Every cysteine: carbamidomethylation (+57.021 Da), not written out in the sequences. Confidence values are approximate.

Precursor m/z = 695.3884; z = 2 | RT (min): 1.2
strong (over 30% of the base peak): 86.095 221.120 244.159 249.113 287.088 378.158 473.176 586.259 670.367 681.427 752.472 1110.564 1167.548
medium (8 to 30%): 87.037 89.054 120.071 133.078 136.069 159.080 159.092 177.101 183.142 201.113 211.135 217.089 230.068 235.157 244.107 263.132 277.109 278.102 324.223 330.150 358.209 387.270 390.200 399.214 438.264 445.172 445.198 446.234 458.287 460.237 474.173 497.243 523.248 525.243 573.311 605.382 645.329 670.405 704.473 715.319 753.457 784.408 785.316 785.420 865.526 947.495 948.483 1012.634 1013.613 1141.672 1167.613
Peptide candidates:
1) TFEFLAPLLNPK	0.99
Mods: none
Chemical formula: C68H104N14O17
Bond coverage: 6 of 11
Neutral mass: 1388.762 Da
Order taken from the database: T1-F2, P7-L9, N10-K12
Fragment annotation: 86.095 imm. L/I, 358.209 y3, 497.243 a4, 525.243 b4, 681.427 y6, 752.472 y7, 1012.634 y9, 1141.672 y10

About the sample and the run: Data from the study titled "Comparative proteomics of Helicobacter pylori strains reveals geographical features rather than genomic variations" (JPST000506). The sample: organism: Helicobacter pylori. Proteolysis was carried out with trypsin.